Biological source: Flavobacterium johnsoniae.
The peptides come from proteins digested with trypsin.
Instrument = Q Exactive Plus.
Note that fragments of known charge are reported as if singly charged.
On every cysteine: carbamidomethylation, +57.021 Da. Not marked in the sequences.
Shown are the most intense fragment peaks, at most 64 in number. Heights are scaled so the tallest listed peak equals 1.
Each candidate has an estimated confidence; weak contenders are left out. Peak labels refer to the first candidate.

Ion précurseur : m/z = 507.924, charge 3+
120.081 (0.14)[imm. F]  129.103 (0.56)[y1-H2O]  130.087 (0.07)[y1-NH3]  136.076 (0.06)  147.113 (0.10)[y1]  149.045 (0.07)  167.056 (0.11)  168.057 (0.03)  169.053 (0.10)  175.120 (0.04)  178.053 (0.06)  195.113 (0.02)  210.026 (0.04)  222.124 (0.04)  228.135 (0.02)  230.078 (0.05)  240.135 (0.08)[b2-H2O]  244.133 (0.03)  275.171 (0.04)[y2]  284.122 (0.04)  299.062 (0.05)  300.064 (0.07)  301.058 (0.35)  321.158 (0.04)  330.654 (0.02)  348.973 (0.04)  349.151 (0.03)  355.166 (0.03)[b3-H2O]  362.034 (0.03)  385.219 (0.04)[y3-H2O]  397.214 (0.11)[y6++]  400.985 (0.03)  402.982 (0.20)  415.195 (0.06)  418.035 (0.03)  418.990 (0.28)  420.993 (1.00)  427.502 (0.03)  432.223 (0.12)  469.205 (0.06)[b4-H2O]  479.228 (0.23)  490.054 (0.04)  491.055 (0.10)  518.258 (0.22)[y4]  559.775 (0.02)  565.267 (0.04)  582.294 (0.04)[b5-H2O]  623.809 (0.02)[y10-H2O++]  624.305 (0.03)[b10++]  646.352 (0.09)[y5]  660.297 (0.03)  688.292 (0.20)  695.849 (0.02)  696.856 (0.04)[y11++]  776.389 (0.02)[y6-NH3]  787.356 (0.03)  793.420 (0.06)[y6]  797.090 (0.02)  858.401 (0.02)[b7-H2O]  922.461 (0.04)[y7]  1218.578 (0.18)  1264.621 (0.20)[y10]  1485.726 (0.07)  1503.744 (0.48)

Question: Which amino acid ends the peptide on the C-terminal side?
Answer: Residue: lysine (K).

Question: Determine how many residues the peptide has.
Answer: It has 12 residues.

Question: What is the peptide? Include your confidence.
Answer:
1. EKDNLEFKDQQK [99%]